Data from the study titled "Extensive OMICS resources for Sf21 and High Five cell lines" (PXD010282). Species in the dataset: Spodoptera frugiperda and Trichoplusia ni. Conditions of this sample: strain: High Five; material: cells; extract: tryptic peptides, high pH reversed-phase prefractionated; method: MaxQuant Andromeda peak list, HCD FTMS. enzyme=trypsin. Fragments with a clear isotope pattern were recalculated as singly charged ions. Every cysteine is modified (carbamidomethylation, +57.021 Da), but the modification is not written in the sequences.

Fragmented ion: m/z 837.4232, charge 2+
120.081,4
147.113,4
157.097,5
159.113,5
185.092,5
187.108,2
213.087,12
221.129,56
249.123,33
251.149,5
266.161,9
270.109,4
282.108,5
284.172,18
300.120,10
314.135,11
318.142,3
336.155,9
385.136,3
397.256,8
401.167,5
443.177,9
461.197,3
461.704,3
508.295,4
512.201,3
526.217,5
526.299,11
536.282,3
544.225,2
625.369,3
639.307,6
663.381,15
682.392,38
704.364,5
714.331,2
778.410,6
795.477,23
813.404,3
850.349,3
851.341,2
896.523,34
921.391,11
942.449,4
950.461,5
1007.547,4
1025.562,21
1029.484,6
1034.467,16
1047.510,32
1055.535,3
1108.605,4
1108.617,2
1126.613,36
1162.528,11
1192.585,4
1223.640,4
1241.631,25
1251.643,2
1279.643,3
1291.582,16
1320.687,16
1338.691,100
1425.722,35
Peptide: TFSPDTETLGVELHK
Match confidence: 0.99
Close rivals: -
Modifications: none | Molecular formula: C74H116N18O26 | Error: +0.6 ppm | Bond coverage: 13 of 14 | Protein: Mitochondrial import inner membrane translocase subunit TIM44 (LOC113495777, A0A7E5VQA4) | Residues: 209-223 | Organism: Trichoplusia ni | Order taken from the database: T1-F2
Annotation:
120.081,4 <imm F>
147.113,4 <y1>
157.097,5 <internal GV>
159.113,5 <?>
185.092,5 <internal SP>
187.108,2 <?>
213.087,12 <internal PD>
221.129,56 <a2>
249.123,33 <b2>
251.149,5 <internal LH>
266.161,9 <y2-H2O>
270.109,4 <?>
282.108,5 <internal SPD-H2O>
284.172,18 <y2>
300.120,10 <internal SPD>
314.135,11 <internal PDT>
318.142,3 <b3-H2O>
336.155,9 <b3>
385.136,3 <?>
397.256,8 <y3>
401.167,5 <internal SPDT>
443.177,9 <internal PDTE>
461.197,3 <?>
461.704,3 <?>
508.295,4 <?>
512.201,3 <?>
526.217,5 <?>
526.299,11 <y4>
536.282,3 <?>
544.225,2 <internal PDTET>
625.369,3 <y5>
639.307,6 <?>
663.381,15 <?>
682.392,38 <y6>
704.364,5 <y13-H2O²⁺>
714.331,2 <?>
778.410,6 <?>
795.477,23 <y7>
813.404,3 <?>
850.349,3 <?>
851.341,2 <?>
896.523,34 <y8>
921.391,11 <?>
942.449,4 <?>
950.461,5 <?>
1007.547,4 <y9-H2O>
1025.562,21 <y9>
1029.484,6 <?>
1034.467,16 <?>
1047.510,32 <?>
1055.535,3 <?>
1108.605,4 <y10-H2O>
1108.617,2 <?>
1126.613,36 <y10>
1162.528,11 <?>
1192.585,4 <?>
1223.640,4 <?>
1241.631,25 <y11>
1251.643,2 <?>
1279.643,3 <?>
1291.582,16 <?>
1320.687,16 <y12-H2O>
1338.691,100 <y12>
1425.722,35 <y13>